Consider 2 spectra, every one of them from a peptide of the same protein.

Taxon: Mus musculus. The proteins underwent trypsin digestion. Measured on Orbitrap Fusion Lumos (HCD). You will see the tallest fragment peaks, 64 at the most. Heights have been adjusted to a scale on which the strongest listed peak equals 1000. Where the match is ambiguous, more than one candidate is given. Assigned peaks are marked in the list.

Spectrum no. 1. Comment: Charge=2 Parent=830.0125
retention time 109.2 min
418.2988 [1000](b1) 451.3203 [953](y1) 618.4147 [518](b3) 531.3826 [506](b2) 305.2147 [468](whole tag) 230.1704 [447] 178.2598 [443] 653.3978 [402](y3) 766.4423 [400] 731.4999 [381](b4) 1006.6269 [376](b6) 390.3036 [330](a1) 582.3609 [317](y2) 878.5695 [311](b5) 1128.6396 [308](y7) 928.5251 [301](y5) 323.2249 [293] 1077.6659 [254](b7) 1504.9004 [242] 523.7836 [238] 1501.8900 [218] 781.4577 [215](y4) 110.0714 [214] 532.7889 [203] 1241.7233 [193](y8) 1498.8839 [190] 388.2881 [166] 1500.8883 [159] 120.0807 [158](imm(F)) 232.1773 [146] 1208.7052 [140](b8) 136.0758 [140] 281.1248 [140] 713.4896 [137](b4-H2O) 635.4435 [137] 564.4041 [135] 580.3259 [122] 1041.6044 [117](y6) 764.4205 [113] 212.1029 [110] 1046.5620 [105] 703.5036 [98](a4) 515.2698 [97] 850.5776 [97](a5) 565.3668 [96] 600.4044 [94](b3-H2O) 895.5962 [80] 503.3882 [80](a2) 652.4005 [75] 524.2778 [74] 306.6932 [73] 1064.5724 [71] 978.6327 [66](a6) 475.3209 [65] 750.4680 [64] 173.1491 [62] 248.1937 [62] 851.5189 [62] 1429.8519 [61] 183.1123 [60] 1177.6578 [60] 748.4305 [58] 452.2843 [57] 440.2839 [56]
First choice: (tmtpro)-LISLFQAMK(tmtpro) [0.99]

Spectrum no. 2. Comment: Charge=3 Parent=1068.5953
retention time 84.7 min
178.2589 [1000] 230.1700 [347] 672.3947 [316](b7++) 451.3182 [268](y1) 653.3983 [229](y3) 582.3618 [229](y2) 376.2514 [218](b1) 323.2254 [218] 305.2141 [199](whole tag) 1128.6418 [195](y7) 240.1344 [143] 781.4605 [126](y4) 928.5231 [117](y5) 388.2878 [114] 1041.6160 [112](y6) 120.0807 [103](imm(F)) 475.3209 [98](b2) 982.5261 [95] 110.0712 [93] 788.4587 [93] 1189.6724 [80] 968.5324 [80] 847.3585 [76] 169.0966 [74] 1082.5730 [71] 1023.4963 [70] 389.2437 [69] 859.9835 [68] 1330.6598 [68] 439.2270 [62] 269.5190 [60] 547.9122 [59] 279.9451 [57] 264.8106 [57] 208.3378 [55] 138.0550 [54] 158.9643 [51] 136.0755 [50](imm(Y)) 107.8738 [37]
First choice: (tmtpro)-AVTGYK(tmtpro)DPYSGNTISLFQAMK(tmtpro) [0.99]

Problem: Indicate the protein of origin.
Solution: Plectin (Plec, Q9QXS1).